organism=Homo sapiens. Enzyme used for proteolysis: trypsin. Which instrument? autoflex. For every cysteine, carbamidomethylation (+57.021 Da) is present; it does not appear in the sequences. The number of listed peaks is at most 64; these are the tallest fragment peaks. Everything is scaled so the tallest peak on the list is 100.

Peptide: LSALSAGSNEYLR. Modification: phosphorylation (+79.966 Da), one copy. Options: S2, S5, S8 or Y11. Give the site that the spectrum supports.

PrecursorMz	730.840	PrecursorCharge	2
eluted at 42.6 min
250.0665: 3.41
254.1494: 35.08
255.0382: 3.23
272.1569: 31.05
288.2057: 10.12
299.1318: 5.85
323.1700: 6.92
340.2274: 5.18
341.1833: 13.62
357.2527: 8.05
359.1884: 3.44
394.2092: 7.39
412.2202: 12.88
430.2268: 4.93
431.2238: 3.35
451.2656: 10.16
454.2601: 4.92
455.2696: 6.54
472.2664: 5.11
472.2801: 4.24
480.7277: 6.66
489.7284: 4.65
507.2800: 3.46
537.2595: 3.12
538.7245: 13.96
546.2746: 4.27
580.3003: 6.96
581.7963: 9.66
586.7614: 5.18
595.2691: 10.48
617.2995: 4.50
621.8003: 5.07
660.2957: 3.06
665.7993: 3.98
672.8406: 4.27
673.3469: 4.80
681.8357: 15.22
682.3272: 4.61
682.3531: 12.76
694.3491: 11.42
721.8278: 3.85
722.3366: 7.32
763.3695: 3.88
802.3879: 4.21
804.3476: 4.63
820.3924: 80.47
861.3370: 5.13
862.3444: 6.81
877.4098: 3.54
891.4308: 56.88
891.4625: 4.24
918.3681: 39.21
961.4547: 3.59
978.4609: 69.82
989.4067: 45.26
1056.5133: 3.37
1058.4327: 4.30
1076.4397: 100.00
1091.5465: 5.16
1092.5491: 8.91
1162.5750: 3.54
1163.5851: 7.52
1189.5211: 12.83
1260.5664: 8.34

Localization to S8 is in line with y6+ at 861.3370, y7+ at 918.3681 and y8+ at 989.4067; localization to S5 is not. The fragment evidence, y3+ at 451.2656, y4+ at 580.3003 and y5+ at 694.3491, agrees with S8 but not with Y11. On the basis of y7+ at 918.3681, y8+ at 989.4067 and y9+ at 1076.4397, the site that fits is S8, not S2. The peptide is LSALSAGS(+79.97)NEYLR, with the modification on S8.

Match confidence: 0.99
Fragment matches: b3-H2O+ 254.1494 | b3+ 272.1569 | y2+ 288.2057 | y3+ 451.2656 | b5-H2O+ 454.2601 | b5+ 472.2801 | y9-H3PO4++ 489.7284 | y9++ 538.7245 | y10-H3PO4++ 546.2746 | y4+ 580.3003 | y11-H3PO4++ 581.7963 | y10-NH3++ 586.7614 | y10++ 595.2691 | y12-NH3++ 665.7993 | y5+ 694.3491 | precursor-H2O++ 721.8278 | precursor-NH3++ 722.3366 | y6-H3PO4+ 763.3695 | y7-H3PO4+ 820.3924 | y6+ 861.3370 | y8-H3PO4+ 891.4308 | y7+ 918.3681 | y9-H3PO4+ 978.4609 | y8+ 989.4067 | y9-H2O+ 1058.4327 | y9+ 1076.4397 | y10-H3PO4+ 1091.5465 | y11-H3PO4+ 1162.5750 | y10+ 1189.5211 | y11+ 1260.5664